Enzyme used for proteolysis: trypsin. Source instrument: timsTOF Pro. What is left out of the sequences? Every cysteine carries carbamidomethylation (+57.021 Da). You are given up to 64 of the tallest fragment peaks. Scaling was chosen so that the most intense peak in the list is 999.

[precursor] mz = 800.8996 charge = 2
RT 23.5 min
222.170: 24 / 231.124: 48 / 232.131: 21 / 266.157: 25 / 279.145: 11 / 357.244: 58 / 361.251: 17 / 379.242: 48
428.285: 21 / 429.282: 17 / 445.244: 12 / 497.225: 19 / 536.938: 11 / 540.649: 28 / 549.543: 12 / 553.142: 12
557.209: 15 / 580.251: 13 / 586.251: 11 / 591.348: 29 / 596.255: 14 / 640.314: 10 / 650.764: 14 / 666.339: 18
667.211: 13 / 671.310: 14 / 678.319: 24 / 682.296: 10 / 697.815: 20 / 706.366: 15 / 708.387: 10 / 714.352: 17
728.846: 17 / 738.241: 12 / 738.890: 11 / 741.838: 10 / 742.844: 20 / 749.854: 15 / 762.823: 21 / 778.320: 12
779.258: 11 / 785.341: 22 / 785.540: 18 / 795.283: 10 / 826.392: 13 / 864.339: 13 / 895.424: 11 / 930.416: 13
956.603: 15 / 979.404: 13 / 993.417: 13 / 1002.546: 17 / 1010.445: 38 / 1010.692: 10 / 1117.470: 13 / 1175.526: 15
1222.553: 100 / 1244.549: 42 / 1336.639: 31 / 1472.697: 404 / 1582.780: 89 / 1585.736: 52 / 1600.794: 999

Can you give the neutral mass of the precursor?
First m/z − 1.00728, then × 2: 1599.785 Da.

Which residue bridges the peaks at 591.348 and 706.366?
For a gap of 115.018, the match is aspartate (D), with residue mass 115.027.

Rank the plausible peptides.
KHLGDDTQDYAPLK - very high, 99%

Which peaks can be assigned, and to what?
266.16 [b2] | 357.24 [y3] | 379.24 [b3] | 428.29 [y4] | 445.24 [YAPL internal] | 591.35 [y5] | 671.31 [b12++] | 706.37 [y6] | 895.42 [b8] | 993.42 [b9-NH3] | 1010.45 [b9] | 1222.55 [y11] | 1244.55 [b11] | 1472.70 [y13] | 1600.79 [parent]

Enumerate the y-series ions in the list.
y3, y4, y5, y6, y11 and y13.

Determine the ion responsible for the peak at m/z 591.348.
m/z 591.348 corresponds to y5, i.e. the last 5 residues (YAPLK), charge 1+.

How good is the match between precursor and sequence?
The theoretical value, m/z 800.9019, yields a relative error of -2.9 ppm.